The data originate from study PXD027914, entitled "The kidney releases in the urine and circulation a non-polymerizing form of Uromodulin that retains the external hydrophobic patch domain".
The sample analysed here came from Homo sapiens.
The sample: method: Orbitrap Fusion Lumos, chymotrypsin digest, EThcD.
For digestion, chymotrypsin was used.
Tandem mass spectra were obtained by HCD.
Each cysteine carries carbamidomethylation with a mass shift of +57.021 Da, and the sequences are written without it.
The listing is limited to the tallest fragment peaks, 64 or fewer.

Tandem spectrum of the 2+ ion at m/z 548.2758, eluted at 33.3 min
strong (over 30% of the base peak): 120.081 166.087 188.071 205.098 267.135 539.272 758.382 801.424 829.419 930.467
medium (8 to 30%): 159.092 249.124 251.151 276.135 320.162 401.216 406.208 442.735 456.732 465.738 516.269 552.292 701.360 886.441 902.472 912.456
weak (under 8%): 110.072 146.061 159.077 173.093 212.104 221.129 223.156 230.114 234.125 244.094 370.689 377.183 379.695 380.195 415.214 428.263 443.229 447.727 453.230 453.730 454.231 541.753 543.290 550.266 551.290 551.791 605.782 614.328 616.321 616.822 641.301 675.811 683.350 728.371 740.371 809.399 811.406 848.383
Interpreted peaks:
- 120.081: F immonium
- 159.077: b2
- 166.087: y1
- 173.093: internal AT
- 212.104: internal GAT-H2O
- 230.114: internal GAT
- 249.124: y2-H2O
- 267.135: y2
- 320.162: y3-H2O
- 370.689: b8-H2O 2+
- 377.183: y4-H2O
- 379.695: b8 2+
- 406.208: b9-H2O 2+
- 415.214: b9 2+
- 428.263: b4
- 456.732: b10-H2O 2+
- 465.738: b10 2+
- 539.272: precursor-H2O 2+
- 543.290: b5
- 614.328: b6
- 683.350: b7-H2O
- 701.360: b7
- 740.371: b8-H2O
- 758.382: b8
- 801.424: a9
- 811.406: b9-H2O
- 829.419: b9
- 902.472: a10
- 912.456: b10-H2O
- 930.467: b10
Candidate: TGLRDASGATF [confident]
Formula: C46H74N14O17; Theoretical neutral mass: 1094.5356 Da; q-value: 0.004; Observed mass: 1094.537 Da; Stretches of unproven order: T1-G2, L3-R4